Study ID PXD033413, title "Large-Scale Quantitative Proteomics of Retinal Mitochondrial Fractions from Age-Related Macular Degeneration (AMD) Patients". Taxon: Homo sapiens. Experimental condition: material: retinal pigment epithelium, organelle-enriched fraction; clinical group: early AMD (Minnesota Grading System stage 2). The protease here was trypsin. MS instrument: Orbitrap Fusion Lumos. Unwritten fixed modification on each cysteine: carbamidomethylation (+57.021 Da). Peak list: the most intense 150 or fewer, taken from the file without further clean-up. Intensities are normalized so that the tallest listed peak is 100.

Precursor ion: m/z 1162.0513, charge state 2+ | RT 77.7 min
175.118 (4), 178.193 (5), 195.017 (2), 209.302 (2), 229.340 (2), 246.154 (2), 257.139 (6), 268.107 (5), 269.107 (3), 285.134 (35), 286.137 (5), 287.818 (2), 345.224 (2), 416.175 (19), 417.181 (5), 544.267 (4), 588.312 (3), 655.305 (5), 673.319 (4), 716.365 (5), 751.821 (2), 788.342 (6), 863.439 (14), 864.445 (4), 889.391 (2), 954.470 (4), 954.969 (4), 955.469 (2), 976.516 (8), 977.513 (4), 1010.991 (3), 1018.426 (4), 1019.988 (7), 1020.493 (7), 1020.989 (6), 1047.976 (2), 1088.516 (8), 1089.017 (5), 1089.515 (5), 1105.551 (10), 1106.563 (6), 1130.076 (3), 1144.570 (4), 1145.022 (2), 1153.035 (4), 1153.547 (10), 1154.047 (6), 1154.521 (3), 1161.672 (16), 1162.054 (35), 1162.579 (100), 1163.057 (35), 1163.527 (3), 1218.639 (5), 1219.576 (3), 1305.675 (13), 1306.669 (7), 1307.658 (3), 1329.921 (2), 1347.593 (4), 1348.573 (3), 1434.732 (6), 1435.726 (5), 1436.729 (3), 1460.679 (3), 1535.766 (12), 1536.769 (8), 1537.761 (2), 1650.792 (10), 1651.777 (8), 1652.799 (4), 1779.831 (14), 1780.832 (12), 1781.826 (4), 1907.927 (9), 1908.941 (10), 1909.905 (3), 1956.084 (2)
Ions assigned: y1 (175.118), y2 (246.154), a2 (257.139), int(HM) (269.107), b2 (285.134), b2 iso1 (286.137), y3 (345.224), b3 (416.175), b3 iso1 (417.181), b4 (544.267), y5 (588.312), b5-18 (655.305), b5 (673.319), y6 (716.365), b6 (788.342), y7 (863.439), y7 iso1 (864.445), b7 (889.391), y16(2+) (954.470), y16(2+) iso1 (954.969), y16(2+) iso2 (955.469), y8 (976.516), y8 iso1 (977.513), y17-18(2+) (1010.991), b8 (1018.426), y17(2+) (1019.988), y17(2+) iso1 (1020.493), y17(2+) iso2 (1020.989), y18(2+) (1088.516), y18(2+) iso1 (1089.017), y18(2+) iso2 (1089.515), y9 (1105.551), y9 iso1 (1106.563), parent-18(2+) (1153.035), parent-17(2+) (1153.547), parent-17(2+) iso1 (1154.047), parent(2+) (1162.054), y10 (1218.639), y11 (1305.675), y11 iso1 (1306.669), b11 (1347.593), y12 (1434.732), y12 iso1 (1435.726), y12 iso2 (1436.729), b12 (1460.679), y13 (1535.766), y13 iso1 (1536.769), y13 iso2 (1537.761), y14 (1650.792), y15 (1779.831), y15 iso1 (1780.832), y15 iso2 (1781.826), y16 (1907.927), y16 iso1 (1908.941)
Peptide candidates: {"FHMKEDTESLEIFQNEVAR": 0.99}
Monoisotopic mass: 2322.0950 Da; Precursor mass error: -3.0 ppm; Intensity explained: 64%; Bonds covered: 17 of 18; Neutral mass: 2322.088 Da; Order not shown by the fragments: N15-E16